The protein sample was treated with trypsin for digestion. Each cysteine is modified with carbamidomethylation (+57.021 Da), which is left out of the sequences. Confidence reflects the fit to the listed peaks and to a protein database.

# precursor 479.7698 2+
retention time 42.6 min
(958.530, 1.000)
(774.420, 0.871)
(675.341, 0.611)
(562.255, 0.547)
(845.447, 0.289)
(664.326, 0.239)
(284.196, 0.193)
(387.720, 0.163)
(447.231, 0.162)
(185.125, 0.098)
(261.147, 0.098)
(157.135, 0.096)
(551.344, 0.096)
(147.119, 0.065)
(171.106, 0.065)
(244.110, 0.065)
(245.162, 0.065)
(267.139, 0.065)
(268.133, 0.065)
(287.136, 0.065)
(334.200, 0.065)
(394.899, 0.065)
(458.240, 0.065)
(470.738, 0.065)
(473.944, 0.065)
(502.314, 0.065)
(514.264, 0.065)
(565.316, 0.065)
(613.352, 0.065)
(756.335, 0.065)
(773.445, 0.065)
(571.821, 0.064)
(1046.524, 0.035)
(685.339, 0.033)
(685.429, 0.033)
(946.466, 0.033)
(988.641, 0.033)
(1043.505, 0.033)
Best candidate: LAVLDWNK (0.99)
Modified residues: none
Precursor error: -3.5 ppm
Matched intensity: 67%
Bond coverage: 5 of 7
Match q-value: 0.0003
Ions assigned:
- 447.231: y3
- 562.255: y4
- 675.341: y5
- 774.420: y6
- 845.447: y7
- 185.125: b2
- 284.196: b3
- 157.135: a2
- 958.530: precursor
- 514.264: int(VLDW)